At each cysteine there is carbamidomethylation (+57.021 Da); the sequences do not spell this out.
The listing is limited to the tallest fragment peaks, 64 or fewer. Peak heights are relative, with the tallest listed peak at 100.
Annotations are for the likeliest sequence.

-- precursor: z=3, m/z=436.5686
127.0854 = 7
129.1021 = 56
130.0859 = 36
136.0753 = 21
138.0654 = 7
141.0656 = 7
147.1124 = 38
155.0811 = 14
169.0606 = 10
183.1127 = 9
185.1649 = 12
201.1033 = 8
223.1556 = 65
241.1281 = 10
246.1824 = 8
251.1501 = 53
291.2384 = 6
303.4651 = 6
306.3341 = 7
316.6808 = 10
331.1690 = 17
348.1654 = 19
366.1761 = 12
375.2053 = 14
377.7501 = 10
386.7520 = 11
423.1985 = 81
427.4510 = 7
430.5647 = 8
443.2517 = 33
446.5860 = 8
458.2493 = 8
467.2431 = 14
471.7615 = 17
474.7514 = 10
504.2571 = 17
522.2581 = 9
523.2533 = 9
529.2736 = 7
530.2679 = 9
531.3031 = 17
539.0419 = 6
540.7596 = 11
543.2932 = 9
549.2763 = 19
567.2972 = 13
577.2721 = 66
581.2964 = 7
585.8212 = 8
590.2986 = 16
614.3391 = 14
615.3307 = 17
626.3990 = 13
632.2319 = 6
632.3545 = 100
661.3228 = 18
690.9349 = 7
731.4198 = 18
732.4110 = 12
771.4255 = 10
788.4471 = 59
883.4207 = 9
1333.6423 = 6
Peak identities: y1 (147.1124), y3 (375.2053), y4 (531.3031), y5 (632.3545), y5²⁺ (316.6808), y6 (731.4198), y7 (788.4471), y8²⁺ (443.2517), y9²⁺ (471.7615), y10²⁺ (529.2736), y11²⁺ (585.8212), b2 (251.1501), b3 (366.1761), b4 (423.1985), b6 (577.2721), b9²⁺ (467.2431), b11²⁺ (581.2964), y1-H2O (129.1021), y1-NH3 (130.0859), y5-H2O (614.3391), y5-NH3 (615.3307), y7-NH3 (771.4255), b3-H2O (348.1654), a2 (223.1556), a6 (549.2763), parent-H2O³⁺ (430.5647), internal GP-CO (127.0854), internal GP (155.0811)
Match: HLDGPGVTRPMK
Estimated confidence: 0.99
Modifications: none | Monoisotopic mass: 1306.6816 Da | Error: +1.8 ppm | Share of listed intensity explained: 70% | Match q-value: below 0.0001 | Protein: Coagulation factor XIII A chain (F13A1, P00488) | Position in protein: 667-678 | Organism: Homo sapiens | Precursor neutral mass: 1306.684 Da | Peptide ends: one end was not made by the enzyme | Stretches of unproven order: P10-M11

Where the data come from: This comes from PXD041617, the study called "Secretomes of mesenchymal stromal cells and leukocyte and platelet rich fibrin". The biological material was derived from Homo sapiens. The study compares the secreted proteome of human bone marrow mesenchymal stromal cells with that of leukocyte- and platelet-rich fibrin, an established growth-factor therapy, in the context of wound healing and regeneration. Conditioned media from three donors per group were analysed by label-free quantitative proteomics, with an additional pooled sample per group. Experimental condition: material: L-PRF conditioned medium; extract: conditioned medium, 3 kDa ultrafiltration. Protein digestion was performed with trypsin. Instrument: LTQ Orbitrap Elite, HCD.